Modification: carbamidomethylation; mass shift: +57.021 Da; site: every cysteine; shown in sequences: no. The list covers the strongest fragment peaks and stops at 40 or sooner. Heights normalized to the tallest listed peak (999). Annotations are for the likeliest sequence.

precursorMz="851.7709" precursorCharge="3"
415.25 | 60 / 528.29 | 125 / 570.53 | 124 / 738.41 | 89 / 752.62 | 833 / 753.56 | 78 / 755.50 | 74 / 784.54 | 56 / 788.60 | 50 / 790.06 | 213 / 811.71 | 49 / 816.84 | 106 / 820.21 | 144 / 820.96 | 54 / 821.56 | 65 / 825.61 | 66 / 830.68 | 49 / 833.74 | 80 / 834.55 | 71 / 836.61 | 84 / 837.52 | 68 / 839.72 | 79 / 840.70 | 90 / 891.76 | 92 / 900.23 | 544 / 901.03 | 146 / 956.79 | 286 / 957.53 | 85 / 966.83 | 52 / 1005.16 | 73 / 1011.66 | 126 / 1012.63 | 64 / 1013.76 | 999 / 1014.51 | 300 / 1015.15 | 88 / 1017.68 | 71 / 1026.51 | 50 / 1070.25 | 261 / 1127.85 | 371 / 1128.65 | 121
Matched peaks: b4 415.25 | b5 528.29 | y10^2+ 570.53 | b7-NH3 738.41 | b7 755.50 | y7-NH3 784.54 | y21^3+ 790.06 | y15^2+ 820.21 | y16^2+ 900.23 | y17^2+ 956.79 | y9 1011.66 | y9 isotope 1012.63 | y18^2+ 1013.76 | b19-H2O^2+ 1017.68 | b19^2+ 1026.51 | y19^2+ 1070.25 | y20^2+ 1127.85
Interpretation: ADIDINLCNNDGVKPIDIALQNK
Conf.: 0.90
PTMs: only the fixed ones; Elemental formula: C108H181N31O38S; Monoisotopic mass: 2552.2905 Da; Precursor error: +0.2 ppm; Share of listed intensity explained: 57%; Bond coverage: 10 of 22; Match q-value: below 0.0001; Source protein: Ankyrin-1 (CGI_10010049, K1QJK8); Protein positions: 390-412; Species: Magallana gigas; Precursor neutral mass: 2552.291 Da; Order not fixed by the main ion series: A1-D2, N9-V13, P15-A19, L20-K23

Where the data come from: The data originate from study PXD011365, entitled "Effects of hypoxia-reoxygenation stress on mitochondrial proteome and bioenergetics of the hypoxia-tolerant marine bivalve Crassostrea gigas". The sample under study is from Magallana gigas. Conditions of this sample: material: gill mitochondria; extract: phosphoprotein-enriched mitochondrial proteins. Digestion protease: trypsin. Low-resolution MS/MS; allow 0.5 m/z on fragment masses.